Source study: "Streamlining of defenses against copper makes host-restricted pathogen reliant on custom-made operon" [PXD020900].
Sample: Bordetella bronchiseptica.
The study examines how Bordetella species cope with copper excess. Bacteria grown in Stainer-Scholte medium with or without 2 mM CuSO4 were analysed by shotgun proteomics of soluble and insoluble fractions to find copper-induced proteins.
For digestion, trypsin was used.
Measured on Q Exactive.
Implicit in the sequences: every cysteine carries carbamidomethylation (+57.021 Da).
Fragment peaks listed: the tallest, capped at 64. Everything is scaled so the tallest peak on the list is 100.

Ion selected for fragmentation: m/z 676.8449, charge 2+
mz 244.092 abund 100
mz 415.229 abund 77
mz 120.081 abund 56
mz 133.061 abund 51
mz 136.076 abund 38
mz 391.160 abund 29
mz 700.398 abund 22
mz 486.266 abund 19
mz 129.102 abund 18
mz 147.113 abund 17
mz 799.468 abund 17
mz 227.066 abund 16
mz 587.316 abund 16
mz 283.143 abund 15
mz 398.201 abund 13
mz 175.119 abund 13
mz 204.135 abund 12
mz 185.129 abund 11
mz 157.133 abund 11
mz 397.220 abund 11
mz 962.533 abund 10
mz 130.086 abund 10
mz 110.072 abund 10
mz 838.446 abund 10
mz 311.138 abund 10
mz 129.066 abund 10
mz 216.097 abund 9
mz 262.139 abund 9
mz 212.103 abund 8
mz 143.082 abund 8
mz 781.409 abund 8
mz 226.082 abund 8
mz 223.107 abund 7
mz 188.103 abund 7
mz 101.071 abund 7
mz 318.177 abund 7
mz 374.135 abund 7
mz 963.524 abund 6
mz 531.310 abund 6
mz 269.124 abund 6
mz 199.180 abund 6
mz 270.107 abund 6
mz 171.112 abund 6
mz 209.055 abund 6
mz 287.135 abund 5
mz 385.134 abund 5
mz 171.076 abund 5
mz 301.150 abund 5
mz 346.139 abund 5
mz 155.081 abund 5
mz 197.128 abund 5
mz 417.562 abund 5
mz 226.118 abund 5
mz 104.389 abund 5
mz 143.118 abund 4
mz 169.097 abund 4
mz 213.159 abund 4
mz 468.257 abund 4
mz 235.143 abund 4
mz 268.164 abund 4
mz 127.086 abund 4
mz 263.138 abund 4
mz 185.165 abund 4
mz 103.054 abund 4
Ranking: {"DQFYVLTAPNGK": "confident, 99%"}
Modified residues: none | Chemical formula: C62H93N15O19 | Monoisotopic mass: 1351.6772 Da | Matched intensity: 69% | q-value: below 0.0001 | Source protein: site-specific DNA-methyltransferase (adenine-specific) (BB0912, A0A0H3LJK0) | Residues: 296-307 | Taxon: Bordetella bronchiseptica
Peak assignments:
b2 244.092
y4 415.229
imm. F 120.081
imm. Y 136.076
b3 391.160
y7 700.398
y5 486.266
y1-H2O 129.102
y1 147.113
y8 799.468
b2-NH3 227.066
y6 587.316
internal FY-CO 283.143
y4-NH3 398.201
y2 204.135
y4-H2O 397.220
y9 962.533
y1-NH3 130.086
internal FY 311.138
a2 216.097
internal PN 212.103
b2-H2O 226.082
imm. Q 101.071
y3 318.177
b3-NH3 374.135
internal PNG 269.124
y3-NH3 301.150
internal AP 169.097
internal VL 213.159
internal YV-CO 235.143
internal YV 263.138
internal VL-CO 185.165